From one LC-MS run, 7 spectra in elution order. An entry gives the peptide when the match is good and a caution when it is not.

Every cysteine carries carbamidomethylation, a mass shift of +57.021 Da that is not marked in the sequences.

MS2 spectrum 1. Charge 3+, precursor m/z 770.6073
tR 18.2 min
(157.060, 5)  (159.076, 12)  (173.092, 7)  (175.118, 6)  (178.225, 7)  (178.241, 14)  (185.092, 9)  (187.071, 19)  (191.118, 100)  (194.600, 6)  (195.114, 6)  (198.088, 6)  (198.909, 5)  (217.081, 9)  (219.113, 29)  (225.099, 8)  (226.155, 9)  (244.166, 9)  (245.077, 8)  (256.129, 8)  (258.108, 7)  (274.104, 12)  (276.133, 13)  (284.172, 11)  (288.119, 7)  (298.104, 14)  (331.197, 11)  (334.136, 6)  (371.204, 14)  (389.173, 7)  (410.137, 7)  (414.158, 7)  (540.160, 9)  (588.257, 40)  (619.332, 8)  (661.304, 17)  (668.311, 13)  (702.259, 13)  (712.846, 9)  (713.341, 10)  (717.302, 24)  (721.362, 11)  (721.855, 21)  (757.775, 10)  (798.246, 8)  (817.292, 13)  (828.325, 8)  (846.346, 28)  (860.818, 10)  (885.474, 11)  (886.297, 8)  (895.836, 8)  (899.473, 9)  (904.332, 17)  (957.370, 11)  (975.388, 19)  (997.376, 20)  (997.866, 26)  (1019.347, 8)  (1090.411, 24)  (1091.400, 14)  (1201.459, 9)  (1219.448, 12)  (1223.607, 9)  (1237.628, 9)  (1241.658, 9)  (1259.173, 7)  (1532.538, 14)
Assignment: AFGESSTES(+79.97)DEDEEEGCSHK (fairly high, 85%); AFGESST(+79.97)ESDEDEEEGCSHK (very low, 10%)
Molecular formula: C87H129N24O46PS | Precursor mass error: +2.1 ppm | Explained intensity: 56% | Source protein: E3 ubiquitin-protein ligase PPP1R11 (Ppp1r11, Q8K1L5) | Observed mass: 2308.800 Da
Matched peaks under the best match: 159.076 is internal-GE-CO, 187.071 is internal-GE, 191.118 is a2, 217.081 is internal-ES, 219.113 is b2, 225.099 is internal-SH, 245.077 is internal-DE, 274.104 is internal-GES, 276.133 is b3, 284.172 is y2, 371.204 is y3, 588.257 is y5, 702.259 is y12-H3PO4(2+), 717.302 is y6, 817.292 is y14-H3PO4(2+), 828.325 is y7-H2O, 846.346 is y7, 860.818 is y15-H3PO4(2+), 904.332 is y16-H3PO4(2+), 957.370 is y8-H2O, 975.388 is y8, 997.376 is y18-H3PO4(2+), 1090.411 is y9, 1201.459 is y10-H2O, 1219.448 is y10, 1532.538 is y13-H3PO4

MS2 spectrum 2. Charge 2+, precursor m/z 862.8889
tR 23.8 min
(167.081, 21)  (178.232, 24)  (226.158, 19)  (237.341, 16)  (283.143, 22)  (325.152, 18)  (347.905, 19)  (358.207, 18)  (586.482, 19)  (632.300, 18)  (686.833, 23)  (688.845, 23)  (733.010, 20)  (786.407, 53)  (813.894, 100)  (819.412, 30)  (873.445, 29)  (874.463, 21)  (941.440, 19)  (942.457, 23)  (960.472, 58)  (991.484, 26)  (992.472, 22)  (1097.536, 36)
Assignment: SYIS(+79.97)PHSSPSQTPTR (fairly high, 90%)
Molecular formula: C70H110N21O28P | Precursor mass error: +3.8 ppm | Explained intensity: 50% | Source protein: Autophagy related 2B (Atg2b, A0A1Y7VNP1) | Observed mass: 1723.763 Da
Matched peaks: 632.300 is y12-H3PO4(2+), 688.845 is y13-H3PO4(2+), 786.407 is y7, 813.894 is prec-H3PO4(2+), 873.445 is y8, 942.457 is y9-H2O, 960.472 is y9, 1097.536 is y10

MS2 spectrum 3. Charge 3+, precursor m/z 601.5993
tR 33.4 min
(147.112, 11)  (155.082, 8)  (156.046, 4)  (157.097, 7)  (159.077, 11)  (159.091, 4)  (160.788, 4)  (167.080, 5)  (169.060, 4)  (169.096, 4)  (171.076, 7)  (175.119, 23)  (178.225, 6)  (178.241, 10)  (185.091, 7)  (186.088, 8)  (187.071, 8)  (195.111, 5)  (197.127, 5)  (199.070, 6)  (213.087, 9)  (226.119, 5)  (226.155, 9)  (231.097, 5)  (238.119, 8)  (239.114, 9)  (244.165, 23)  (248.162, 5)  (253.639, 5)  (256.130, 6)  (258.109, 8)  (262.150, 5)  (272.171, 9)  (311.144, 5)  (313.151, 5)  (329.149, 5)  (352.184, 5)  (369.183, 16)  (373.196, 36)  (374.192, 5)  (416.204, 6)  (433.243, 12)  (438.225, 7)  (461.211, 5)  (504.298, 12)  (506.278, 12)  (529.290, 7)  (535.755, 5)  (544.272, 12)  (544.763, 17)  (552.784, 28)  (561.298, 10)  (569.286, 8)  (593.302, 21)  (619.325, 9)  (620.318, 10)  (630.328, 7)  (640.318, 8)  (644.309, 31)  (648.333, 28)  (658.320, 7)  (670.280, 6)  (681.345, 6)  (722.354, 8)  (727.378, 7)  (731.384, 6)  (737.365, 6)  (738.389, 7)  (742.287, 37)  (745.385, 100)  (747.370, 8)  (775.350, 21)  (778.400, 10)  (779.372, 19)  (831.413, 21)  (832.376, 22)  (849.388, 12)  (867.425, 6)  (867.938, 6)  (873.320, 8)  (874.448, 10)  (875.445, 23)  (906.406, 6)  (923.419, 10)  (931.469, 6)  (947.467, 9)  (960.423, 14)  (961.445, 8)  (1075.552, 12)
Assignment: KSMS(+79.97)LDMGQPSQANTK (low, 55%); KS(+79.97)MSLDMGQPSQANTK (low, 45%)
Source protein: Neurofibromin (Nf1, Q04690) | Observed mass: 1801.776 Da
Matched peaks under the best match: 147.112 is y1, 248.162 is y2, 313.151 is internal-QPS, 373.196 is y7(2+), 416.204 is b4-H3PO4, 433.243 is y4, 529.290 is b5-H3PO4, 544.272 is y5-NH3, 561.298 is y5, 630.328 is y6-H2O, 644.309 is b6-H3PO4, 648.333 is y6, 727.378 is y7-H2O, 742.287 is b6, 745.385 is y7, 775.350 is b7-H3PO4, 832.376 is b8-H3PO4, 873.320 is b7, 960.423 is b9-H3PO4

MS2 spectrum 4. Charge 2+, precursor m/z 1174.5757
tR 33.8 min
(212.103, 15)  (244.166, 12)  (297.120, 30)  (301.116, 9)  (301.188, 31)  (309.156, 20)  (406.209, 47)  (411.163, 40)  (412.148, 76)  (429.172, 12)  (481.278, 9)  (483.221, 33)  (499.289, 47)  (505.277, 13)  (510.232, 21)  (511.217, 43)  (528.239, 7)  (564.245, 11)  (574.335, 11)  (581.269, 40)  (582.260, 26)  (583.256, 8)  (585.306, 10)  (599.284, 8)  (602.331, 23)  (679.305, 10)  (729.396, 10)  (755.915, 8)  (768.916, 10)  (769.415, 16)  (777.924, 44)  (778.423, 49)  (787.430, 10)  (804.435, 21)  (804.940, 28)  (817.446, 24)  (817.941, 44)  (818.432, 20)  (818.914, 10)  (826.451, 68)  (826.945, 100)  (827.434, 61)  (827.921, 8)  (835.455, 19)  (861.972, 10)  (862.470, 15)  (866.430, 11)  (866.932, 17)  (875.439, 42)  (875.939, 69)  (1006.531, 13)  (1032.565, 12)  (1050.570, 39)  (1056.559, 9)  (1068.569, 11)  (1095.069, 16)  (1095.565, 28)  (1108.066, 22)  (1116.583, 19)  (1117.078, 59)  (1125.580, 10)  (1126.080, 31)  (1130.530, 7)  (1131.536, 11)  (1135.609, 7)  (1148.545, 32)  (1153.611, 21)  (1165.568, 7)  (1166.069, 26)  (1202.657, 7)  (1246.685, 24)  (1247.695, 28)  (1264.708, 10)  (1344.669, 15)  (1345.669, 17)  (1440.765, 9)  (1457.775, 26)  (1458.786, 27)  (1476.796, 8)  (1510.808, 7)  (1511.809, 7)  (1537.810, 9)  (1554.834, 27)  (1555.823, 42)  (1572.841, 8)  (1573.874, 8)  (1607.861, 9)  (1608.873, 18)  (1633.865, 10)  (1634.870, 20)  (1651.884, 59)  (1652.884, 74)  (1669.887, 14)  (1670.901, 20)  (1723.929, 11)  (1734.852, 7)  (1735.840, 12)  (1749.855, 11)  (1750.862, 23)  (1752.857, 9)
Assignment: QGQDVAPPPNPVPQRTS(+79.97)PTGPK (medium, 80%); QGQDVAPPPNPVPQRT(+79.97)SPTGPK (very low, 10%)
Source protein: Microtubule-associated protein RP/EB family member 3 (Mapre3, D3Z6G3) | Observed mass: 2347.137 Da
Matched peaks under the best match: 244.166 is y2, 297.120 is b3-NH3, 301.116 is internal-GQD, 301.188 is y3, 309.156 is internal-PPN, 406.209 is internal-PPPN, 411.163 is b4-H2O, 412.148 is b4-NH3, 429.172 is b4, 481.278 is y5-H2O, 499.289 is y5, 505.277 is internal-PPNPV, 510.232 is b5-H2O, 511.217 is b5-NH3, 528.239 is b5, 581.269 is b6-H2O, 599.284 is b6, 602.331 is internal-PPPNPV, 679.305 is b7-NH3, 729.396 is y14-H3PO4(2+), 777.924 is y15-H3PO4(2+), 778.423 is y15-H3PO4(2+) iso1, 826.451 is y16-H3PO4(2+), 861.972 is y17-H3PO4(2+), 862.470 is y17-H3PO4(2+) iso1, 866.430 is y16-H2O(2+), 866.932 is y16-NH3(2+), 875.439 is y16(2+), 875.939 is y16(2+) iso1, 1050.570 is y10-H3PO4, 1125.580 is prec-H3PO4(2+), 1130.530 is y10-H2O, 1148.545 is y10, 1165.568 is prec-H2O(2+), 1166.069 is prec-NH3(2+), 1246.685 is y12-H3PO4, 1247.695 is y12-H3PO4 iso1, 1344.669 is y12, 1345.669 is y12 iso1, 1457.775 is y14-H3PO4, 1458.786 is y14-H3PO4 iso1, 1554.834 is y15-H3PO4, 1651.884 is y16-H3PO4, 1652.884 is y16-H3PO4 iso1, 1749.855 is y16, 1750.862 is y16 iso1

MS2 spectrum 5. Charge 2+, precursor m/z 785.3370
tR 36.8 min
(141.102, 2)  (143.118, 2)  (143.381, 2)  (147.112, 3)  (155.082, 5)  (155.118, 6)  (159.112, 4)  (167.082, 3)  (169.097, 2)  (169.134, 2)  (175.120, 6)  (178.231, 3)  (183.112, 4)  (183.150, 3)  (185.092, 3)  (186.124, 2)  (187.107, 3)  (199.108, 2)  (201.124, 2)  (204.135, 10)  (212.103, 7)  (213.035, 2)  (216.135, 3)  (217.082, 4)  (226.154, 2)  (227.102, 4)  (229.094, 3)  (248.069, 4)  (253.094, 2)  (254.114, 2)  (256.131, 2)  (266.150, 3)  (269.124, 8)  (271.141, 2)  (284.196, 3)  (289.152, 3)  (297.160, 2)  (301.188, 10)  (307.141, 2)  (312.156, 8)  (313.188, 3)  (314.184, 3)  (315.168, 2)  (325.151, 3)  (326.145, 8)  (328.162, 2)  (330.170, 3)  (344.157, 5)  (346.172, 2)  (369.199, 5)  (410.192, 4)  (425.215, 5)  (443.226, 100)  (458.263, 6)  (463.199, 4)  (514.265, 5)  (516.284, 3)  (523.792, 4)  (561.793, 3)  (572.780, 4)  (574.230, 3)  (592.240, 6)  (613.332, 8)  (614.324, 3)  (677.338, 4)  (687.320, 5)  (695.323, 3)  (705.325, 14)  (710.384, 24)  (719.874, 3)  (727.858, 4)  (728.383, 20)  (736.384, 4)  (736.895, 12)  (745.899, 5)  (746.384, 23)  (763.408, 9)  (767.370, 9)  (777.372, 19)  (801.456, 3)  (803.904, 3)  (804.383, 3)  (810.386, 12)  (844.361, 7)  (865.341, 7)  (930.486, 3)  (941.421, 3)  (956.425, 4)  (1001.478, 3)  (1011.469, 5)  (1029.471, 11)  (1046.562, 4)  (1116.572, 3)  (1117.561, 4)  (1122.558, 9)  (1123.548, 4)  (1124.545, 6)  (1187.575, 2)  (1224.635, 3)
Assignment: SCKSELPS(+79.97)SAPGGGGV (low, 55%); SCKSELPSS(+79.97)APGGGGV (low, 45%)
Source protein: FXYD domain-containing ion transport regulator 7 (Fxyd7, P59648) | Observed mass: 1568.659 Da
Matched peaks under the best match: 212.103 is internal-PGG, 229.094 is internal-GGGG, 248.069 is b2, 256.131 is internal-SAP, 269.124 is internal-PGGG, 271.141 is y4-H2O, 289.152 is y4, 326.145 is internal-PGGGG, 346.172 is y5, 443.226 is y6, 458.263 is internal-KSEL, 463.199 is b4, 514.265 is y7, 574.230 is b5-H2O, 592.240 is b5, 687.320 is b6-H2O, 705.325 is b6, 767.370 is y10-H3PO4, 865.341 is y10, 1029.471 is b10-H3PO4, 1224.635 is y14-H3PO4

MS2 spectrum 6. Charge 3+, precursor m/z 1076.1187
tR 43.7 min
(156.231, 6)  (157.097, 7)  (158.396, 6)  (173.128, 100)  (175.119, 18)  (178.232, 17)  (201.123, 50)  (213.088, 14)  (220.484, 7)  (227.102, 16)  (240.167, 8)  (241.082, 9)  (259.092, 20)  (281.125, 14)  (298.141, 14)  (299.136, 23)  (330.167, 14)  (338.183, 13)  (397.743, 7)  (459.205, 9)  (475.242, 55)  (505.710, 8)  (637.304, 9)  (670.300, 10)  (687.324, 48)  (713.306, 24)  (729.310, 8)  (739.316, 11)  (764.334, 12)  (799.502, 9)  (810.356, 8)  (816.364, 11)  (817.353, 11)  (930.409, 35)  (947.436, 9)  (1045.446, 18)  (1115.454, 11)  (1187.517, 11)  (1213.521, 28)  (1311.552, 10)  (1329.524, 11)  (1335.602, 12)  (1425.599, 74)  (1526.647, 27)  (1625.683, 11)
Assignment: TVEEPSNPEASSSTSVTPDVS(+79.97)DNEPDHYR (fairly high, 90%)
Molecular formula: C129H197N36O59P | Precursor mass error: +2.6 ppm | Explained intensity: 77% | Source protein: Phosphatidylinositol 3,4,5-trisphosphate 3-phosphatase and dual-specificity protein phosphatase PTEN (Pten, O08586) | Observed mass: 3225.334 Da
Matched peaks: 173.128 is a2, 175.119 is y1, 201.123 is b2, 213.088 is internal-PD, 227.102 is internal-EP, 241.082 is internal-EE-H2O, 259.092 is internal-EE, 281.125 is internal-PSN-H2O, 298.141 is internal-PEA, 299.136 is internal-PSN, 330.167 is b3, 338.183 is y2, 459.205 is b4, 475.242 is y3, 670.300 is y5-NH3, 687.324 is y5, 713.306 is y12-H3PO4(2+), 739.316 is b7-H2O, 816.364 is y6, 930.409 is y7, 1045.446 is y8, 1213.521 is y10-H3PO4, 1425.599 is y12-H3PO4, 1526.647 is y13-H3PO4

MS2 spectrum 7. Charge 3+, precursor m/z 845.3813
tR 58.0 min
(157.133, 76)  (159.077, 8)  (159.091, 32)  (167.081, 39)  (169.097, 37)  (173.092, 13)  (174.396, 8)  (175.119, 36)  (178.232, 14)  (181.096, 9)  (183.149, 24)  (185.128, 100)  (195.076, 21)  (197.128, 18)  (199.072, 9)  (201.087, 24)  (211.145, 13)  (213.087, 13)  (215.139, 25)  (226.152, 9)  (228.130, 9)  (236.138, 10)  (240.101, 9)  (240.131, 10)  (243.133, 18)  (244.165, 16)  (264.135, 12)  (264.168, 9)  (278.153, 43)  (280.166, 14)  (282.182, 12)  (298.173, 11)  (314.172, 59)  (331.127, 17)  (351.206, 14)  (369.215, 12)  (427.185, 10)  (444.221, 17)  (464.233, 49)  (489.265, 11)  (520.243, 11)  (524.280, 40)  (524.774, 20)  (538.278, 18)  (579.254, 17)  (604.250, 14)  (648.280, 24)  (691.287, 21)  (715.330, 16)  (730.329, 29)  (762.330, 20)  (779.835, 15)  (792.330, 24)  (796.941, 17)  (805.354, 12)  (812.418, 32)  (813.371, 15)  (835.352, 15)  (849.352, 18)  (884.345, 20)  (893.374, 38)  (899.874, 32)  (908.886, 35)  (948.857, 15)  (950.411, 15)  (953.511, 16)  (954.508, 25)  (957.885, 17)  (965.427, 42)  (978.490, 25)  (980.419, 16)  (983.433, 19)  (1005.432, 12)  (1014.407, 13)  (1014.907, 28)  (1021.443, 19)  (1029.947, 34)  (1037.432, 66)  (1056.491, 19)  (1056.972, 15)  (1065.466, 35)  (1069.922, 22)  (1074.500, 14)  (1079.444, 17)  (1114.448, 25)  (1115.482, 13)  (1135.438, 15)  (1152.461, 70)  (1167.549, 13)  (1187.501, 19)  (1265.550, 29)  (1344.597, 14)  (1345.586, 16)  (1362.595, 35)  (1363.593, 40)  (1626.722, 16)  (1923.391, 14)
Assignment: APISLSQDPS(+79.97)PPLNGSTTSCGPDR (fairly high, 95%)
Molecular formula: C101H165N30O42PS | Precursor mass error: +2.6 ppm | Explained intensity: 18% | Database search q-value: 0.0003 | Source protein: Microtubule-associated protein 1A (Map1a, Q9QYR6) | Observed mass: 2533.122 Da
Matched peaks: 169.097 is b2, 175.119 is y1, 264.168 is b3-H2O, 282.182 is b3, 351.206 is b4-H2O, 369.215 is b4, 444.221 is y4, 604.250 is y5, 691.287 is y6, 792.330 is y7, 812.418 is b8, 893.374 is y8, 978.490 is b10-H3PO4, 980.419 is y9, 1037.432 is y10, 1344.597 is y13-NH3

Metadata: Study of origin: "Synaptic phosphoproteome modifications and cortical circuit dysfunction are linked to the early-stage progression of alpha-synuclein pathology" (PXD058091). This sample is of Mus musculus origin. Mice were injected in the cortex or striatum with mouse alpha-synuclein preformed fibrils (PFFs) or monomeric alpha-synuclein as control to model early synucleinopathy. Phosphoproteomics of sensorimotor cortex homogenates 3 months post-injection compares PFF- versus monomer-injected animals for each injection site. The protease here was trypsin. Precursors were fragmented using HCD; instrument: Orbitrap Fusion Lumos.